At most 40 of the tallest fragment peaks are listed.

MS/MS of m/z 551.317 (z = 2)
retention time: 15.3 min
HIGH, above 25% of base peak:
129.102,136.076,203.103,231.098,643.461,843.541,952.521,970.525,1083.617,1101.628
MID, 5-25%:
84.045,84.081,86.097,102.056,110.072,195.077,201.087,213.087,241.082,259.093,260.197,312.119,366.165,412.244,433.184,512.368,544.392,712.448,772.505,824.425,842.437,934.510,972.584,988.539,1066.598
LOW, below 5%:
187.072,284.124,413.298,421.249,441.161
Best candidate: EEAEVRKKL (99%)
Theoretical neutral mass: 1100.6190 Da; Matched intensity: 59%; Bond coverage: 7 of 8; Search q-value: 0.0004; Source protein: Ubiquitin carboxyl-terminal hydrolase 8 (USP8, P40818); Protein positions: 114-122
What each peak is:
84.045,imm(E-H2O)
84.081,imm(K-NH3)
86.097,imm(L/I)
102.056,a1
201.087,EA internal
231.098,a2
241.082,b2-H2O
259.093,b2
260.197,y2
312.119,b3-H2O
413.298,RKK internal
441.161,b4-H2O
512.368,VRKK internal
544.392,y4
643.461,y5
772.505,y6
824.425,b7-H2O
842.437,b7
843.541,y7
952.521,b8-H2O
970.525,b8
972.584,y8
1101.628,parent

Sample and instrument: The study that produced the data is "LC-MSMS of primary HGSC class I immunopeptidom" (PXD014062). Source species: Homo sapiens. There was no protease digestion in this experiment. Acquisition instrument: Q Exactive HF.